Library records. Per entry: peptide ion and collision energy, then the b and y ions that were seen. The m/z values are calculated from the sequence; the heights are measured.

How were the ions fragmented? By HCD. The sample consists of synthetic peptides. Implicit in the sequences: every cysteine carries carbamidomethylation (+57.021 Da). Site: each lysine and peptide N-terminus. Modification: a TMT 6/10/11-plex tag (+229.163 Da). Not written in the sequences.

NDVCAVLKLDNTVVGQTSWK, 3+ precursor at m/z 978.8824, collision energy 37
344.213 15 "b1"
376.276 74 "y1"
459.240 77 "b2"
558.308 21 "b3"
562.355 26 "y2"
649.387 30 "y3"
679.897 40 "b8^2+"
718.339 17 "b4"
736.439 15 "b9^2+"
750.435 26 "y4"
789.376 30 "b5"
793.952 100 "b10^2+"
850.974 23 "b11^2+"
878.493 17 "y5"
888.445 28 "b6"
901.498 43 "b12^2+"
935.515 55 "y6"
951.032 19 "b13^2+"
967.559 9 "y13^2+"
1000.566 23 "b14^2+"
1001.529 21 "b7"
1024.101 9 "y14^2+"
1034.583 34 "y7"
1133.652 9 "y8"
1234.699 11 "y9"
1348.742 15 "y10"

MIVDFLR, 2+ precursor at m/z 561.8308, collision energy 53
175.119 100 "y1"
288.203 8 "y2"
361.211 86 "b1"
435.271 39 "y3"
474.295 54 "b2"
550.298 4 "y4"
573.363 15 "b3"
649.367 2 "y5"
688.390 43 "b4"
762.451 2 "y6"

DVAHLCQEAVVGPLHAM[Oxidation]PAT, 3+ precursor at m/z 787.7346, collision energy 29
120.066 1 "y1"
288.155 17 "y3"
326.684 39 "b4^2+"
345.197 6 "b1"
383.226 13 "b5^2+"
435.191 4 "y4"
444.266 4 "b2"
463.242 23 "b6^2+"
515.303 26 "b3"
527.271 25 "b7^2+"
591.792 72 "b8^2+"
627.311 100 "b9^2+"
652.362 35 "b4"
676.845 37 "b10^2+"
726.379 15 "b11^2+"
754.890 10 "b12^2+"
765.446 16 "b5"
803.416 2 "b13^2+"
853.424 6 "y8"
859.958 4 "b14^2+"
910.445 14 "y9"
925.476 4 "b6"
928.488 4 "b15^2+"
964.007 5 "b16^2+"
1009.514 13 "y10"
1037.524 3 "b17^2+"
1108.582 5 "y11"
1179.619 4 "y12"
1253.615 2 "b9"
1308.662 3 "y13"
1451.751 2 "b11"

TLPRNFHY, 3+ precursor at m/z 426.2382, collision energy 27
182.081 23 "y1"
319.140 6 "y2"
331.218 6 "b1"
349.232 5 "b4^2+"
406.253 20 "b5^2+"
444.302 10 "b2"
473.748 1 "y7^2+"
479.787 93 "b6^2+"
548.317 100 "b7^2+"
580.251 1 "y4"
833.405 2 "y6"
958.567 3 "b6"

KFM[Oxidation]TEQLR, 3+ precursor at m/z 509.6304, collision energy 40
175.119 100 "y1"
288.203 7 "y2"
294.218 35 "b1^2+"
367.752 20 "b2^2+"
416.262 30 "y3"
441.270 7 "b3^2+"
491.793 6 "b4^2+"
545.304 56 "y4"
556.315 14 "b5^2+"
587.428 5 "b1"
620.344 11 "b6^2+"
646.352 30 "y5"
676.886 2 "b7^2+"
734.497 1 "b2"
940.456 1 "y7"

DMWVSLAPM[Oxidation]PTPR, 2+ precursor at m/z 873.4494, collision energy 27
345.197 100 "b1"
476.238 100 "b2"
662.317 100 "b3"
714.360 50 "y6"
761.385 100 "b4"
985.514 50 "y9"
1032.539 100 "b7"

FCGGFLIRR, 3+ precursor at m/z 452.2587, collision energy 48
175.119 100 "y1"
222.656 2 "y3^2+"
279.198 2 "y4^2+"
331.220 2 "y2"
352.732 1 "y5^2+"
377.239 34 "b1"
409.753 2 "y7^2+"
444.304 2 "y3"
489.769 4 "y8^2+"
537.269 16 "b2"
557.388 1 "y4"
594.291 19 "b3"
651.312 25 "b4"
798.381 4 "b5"

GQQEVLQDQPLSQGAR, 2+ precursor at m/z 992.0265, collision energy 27
175.119 14 "y1"
246.156 2 "y2"
287.192 7 "b1"
303.178 8 "y3"
415.250 14 "b2"
431.236 6 "y4"
518.268 10 "y5"
543.309 12 "b3"
631.352 2 "y6"
672.351 28 "b4"
728.405 26 "y7"
771.420 29 "b5"
856.464 100 "y8"
884.504 21 "b6"
971.490 14 "y9"
1012.562 11 "b7"
1099.549 12 "y10"
1127.589 69 "b8"
1212.633 13 "y11"
1255.648 16 "b9"
1311.702 7 "y12"
1440.744 4 "y13"
1465.785 3 "b11"
1552.817 2 "b12"
1568.803 3 "y14"
1808.934 2 "b15"

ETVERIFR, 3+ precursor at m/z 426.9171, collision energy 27
296.190 100 "y4^2+"
422.740 50 "b5^2+"
435.271 50 "y3"
460.260 100 "b2"
460.769 50 "y7^2+"

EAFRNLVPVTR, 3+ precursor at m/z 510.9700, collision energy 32
175.119 43 "y1"
367.213 29 "b4^2+"
424.235 14 "b5^2+"
472.288 100 "y4"
480.777 29 "b6^2+"
530.311 71 "b7^2+"
571.356 14 "y5"
577.318 14 "b3"
578.837 29 "b8^2+"
586.849 29 "y10^2+"
628.372 57 "b9^2+"
678.896 43 "b10^2+"
684.440 14 "y6"
798.483 29 "y7"

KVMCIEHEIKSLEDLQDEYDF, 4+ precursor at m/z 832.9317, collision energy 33
166.086 26 "y1"
281.113 29 "y2"
444.177 6 "y3"
452.923 3 "b7^3+"
489.287 6 "b4^2+"
495.937 9 "b8^3+"
545.829 6 "b5^2+"
610.351 24 "b6^2+"
652.717 26 "b10^3+"
678.880 18 "b7^2+"
681.728 12 "b11^3+"
719.423 12 "b12^3+"
743.402 21 "b8^2+"
762.437 29 "b13^3+"
799.944 6 "b9^2+"
800.779 100 "b14^3+"
838.474 56 "b15^3+"
881.160 38 "b16^3+"
919.503 65 "b17^3+"
962.517 47 "b18^3+"
978.573 6 "b10^2+"
1016.871 3 "b19^3+"
1055.214 9 "b20^3+"
1200.665 6 "b14^2+"
1219.694 6 "b6"

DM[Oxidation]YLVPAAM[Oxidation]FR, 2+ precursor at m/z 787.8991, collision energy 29
175.119 50 "y1"
322.187 23 "y2"
345.197 100 "b1"
469.223 2 "y3"
492.233 19 "b2"
540.260 3 "y4"
611.297 3 "y5"
655.296 20 "b3"
708.350 59 "y6"
768.380 45 "b4"
807.418 14 "y7"
867.448 81 "b5"
920.502 9 "y8"
1035.538 6 "b7"
1083.566 6 "y9"
1106.575 6 "b8"
1230.601 5 "y10"
1253.611 2 "b9"
1400.679 2 "b10"

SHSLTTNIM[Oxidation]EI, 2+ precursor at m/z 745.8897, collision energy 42
132.102 9 "y1"
317.202 38 "b1"
378.216 45 "b5^2+"
408.180 7 "y3"
428.740 12 "b6^2+"
454.261 60 "b2"
485.761 38 "b7^2+"
541.293 100 "b3"
542.303 23 "b8^2+"
654.377 53 "b4"
755.425 31 "b5"
856.473 9 "b6"
970.516 55 "b7"

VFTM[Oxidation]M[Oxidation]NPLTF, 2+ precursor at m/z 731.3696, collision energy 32
166.086 11 "y1"
267.134 19 "y2"
329.239 8 "b1"
476.307 14 "b2"
477.271 6 "y4"
577.355 18 "b3"
724.390 54 "b4"
871.426 24 "b5"
985.468 100 "b6"
1195.605 5 "b8"